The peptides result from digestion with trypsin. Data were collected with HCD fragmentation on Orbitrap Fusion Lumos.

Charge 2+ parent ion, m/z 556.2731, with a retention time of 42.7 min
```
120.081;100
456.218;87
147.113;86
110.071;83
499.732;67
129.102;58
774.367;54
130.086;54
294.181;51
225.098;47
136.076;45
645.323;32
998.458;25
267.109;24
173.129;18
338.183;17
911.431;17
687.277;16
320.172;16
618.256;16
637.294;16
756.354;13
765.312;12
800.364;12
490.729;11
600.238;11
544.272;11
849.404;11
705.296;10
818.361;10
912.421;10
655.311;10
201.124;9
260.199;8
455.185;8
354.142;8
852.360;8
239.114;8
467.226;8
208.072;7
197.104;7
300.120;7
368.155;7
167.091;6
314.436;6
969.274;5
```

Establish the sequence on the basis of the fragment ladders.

Since the precursor at m/z 556.2731 has charge 2+, its neutral mass is 1110.532 Da.

The y ladder begins at 19.018 (water plus a proton) and is read from the C-terminus:
y1 147.113: +128.095 = K
y2 294.181: +147.068 = F
y4 544.272: +250.091 = a gap (could be S + Y, in either order)
y5 645.323: +101.051 = T
y6 774.367: +129.044 = E
y7 911.431: +137.064 = H
y8 998.458: +87.027 = S
Beyond the last y ion, up to the whole peptide (MH+): 113.08 = L/I

From the N-terminus, the b series, with one proton (1.007) as its origin:
b2 201.124: +200.117 = a gap (could be L/I + S, or T + V, in either order)
b3 338.183: +137.059 = H
b4 467.226: +129.043 = E
b6 655.311: +188.085 = a gap (could be S + T, in either order)
b7 818.361: +163.050 = Y
Beyond the last b ion, up to the whole peptide (MH+, less water): 275.17 = a gap (could be F + K, in either order)

The complement of y 544.272 lies 87.04 from b 655.311: S

The spectrum matches ISHETSYFK, whose calculated mass is 1110.535 Da. Caveat: nothing in these steps tells L from I.

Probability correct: 99%
Peak labels: 147.11 y1, 294.18 y2, 544.27 y4, 645.32 y5, 774.37 y6, 911.43 y7, 456.22 y7 2+, 998.46 y8, 499.73 y8 2+, 201.12 b2, 338.18 b3, 467.23 b4, 655.31 b6, 818.36 b7, 129.10 y1-H2O, 130.09 y1-NH3, 756.35 y6-H2O, 490.73 y8-H2O 2+, 320.17 b3-H2O, 637.29 b6-H2O, 800.36 b7-H2O, 173.13 a2, 197.10 internal SH-CO, 225.10 internal SH, 239.11 internal HE-CO, 267.11 internal HE, 354.14 internal SHE, 368.16 internal HET, 455.19 internal SHET, 110.07 Imm-H, 120.08 Imm-F, 136.08 Imm-Y